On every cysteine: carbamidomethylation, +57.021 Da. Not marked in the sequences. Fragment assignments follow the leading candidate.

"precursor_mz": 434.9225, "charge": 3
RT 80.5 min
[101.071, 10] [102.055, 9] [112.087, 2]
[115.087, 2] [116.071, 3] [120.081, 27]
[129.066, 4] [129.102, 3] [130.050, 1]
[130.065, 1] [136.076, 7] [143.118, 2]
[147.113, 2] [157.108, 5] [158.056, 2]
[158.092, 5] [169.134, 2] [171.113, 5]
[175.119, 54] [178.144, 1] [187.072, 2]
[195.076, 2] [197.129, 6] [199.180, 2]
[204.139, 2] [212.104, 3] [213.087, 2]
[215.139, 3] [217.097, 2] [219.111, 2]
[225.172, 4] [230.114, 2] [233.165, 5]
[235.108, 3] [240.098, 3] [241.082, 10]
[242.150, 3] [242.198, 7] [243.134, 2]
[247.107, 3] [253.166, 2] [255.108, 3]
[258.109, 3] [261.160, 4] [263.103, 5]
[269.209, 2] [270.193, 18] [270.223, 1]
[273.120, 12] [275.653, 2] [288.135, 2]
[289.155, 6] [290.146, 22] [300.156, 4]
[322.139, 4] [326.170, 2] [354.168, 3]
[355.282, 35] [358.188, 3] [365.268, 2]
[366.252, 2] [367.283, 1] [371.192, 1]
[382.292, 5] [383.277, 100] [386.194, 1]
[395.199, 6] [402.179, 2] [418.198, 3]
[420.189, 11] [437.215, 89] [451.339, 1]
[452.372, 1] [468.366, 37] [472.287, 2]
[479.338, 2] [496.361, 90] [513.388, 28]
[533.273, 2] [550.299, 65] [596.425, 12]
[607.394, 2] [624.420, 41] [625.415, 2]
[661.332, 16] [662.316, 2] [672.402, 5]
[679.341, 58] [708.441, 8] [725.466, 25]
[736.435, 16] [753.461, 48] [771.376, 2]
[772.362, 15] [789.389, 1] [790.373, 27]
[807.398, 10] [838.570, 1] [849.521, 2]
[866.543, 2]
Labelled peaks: imm Q = 101.071; imm E = 102.055; imm R-NH3 = 112.087; imm F = 120.081; y1-H2O = 157.108; y1-NH3 = 158.092; y1 = 175.119; internal EL-CO = 215.139; y3 2+ = 219.111; internal QE-CO = 230.114; internal LF-CO = 233.165; internal FD-CO = 235.108; internal QE-H2O = 240.098; internal LQ = 242.150; a2 = 242.198; internal EL = 243.134; b2-NH3 = 253.166; internal QE = 258.109; internal LF = 261.160; internal FD = 263.103; b2 = 270.193; y2-NH3 = 273.120; y4 2+ = 275.653; y2 = 290.146; a3 = 355.282; b3-H2O = 365.268; b3-NH3 = 366.252; internal LQE = 371.192; b3 = 383.277; y6-H2O 2+ = 395.199; y3-NH3 = 420.189; y3 = 437.215; a4 = 468.366; b4-NH3 = 479.338; b4 = 496.361; y4-NH3 = 533.273; y4 = 550.299; a5 = 596.425; b5-NH3 = 607.394; b5 = 624.420; y5-H2O = 661.332; y5-NH3 = 662.316; y5 = 679.341; a6 = 725.466; b6-NH3 = 736.435; b6 = 753.461; y6-H2O = 789.389; y6-NH3 = 790.373; y6 = 807.398; b7-NH3 = 849.521; b7 = 866.543
Match: RIILQELFDR
P(correct): 99%
Modifications: none | Chemical formula: C59H99N17O16 | Mass error: +0.1 ppm | Matched intensity: 84% | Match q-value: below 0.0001 | Species: Pisum sativum | Measured neutral mass: 1301.746 Da | Residues whose order the peaks leave open: R1-I2

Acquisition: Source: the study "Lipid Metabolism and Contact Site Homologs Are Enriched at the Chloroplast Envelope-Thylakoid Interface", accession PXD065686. The biological source of the sample is Lathyrus oleraceus. The sample: material: chloroplast membrane fraction; extract: sucrose gradient membrane fraction, in-gel tryptic digest. The digestion used trypsin. For these measurements the instrument was Orbitrap Eclipse.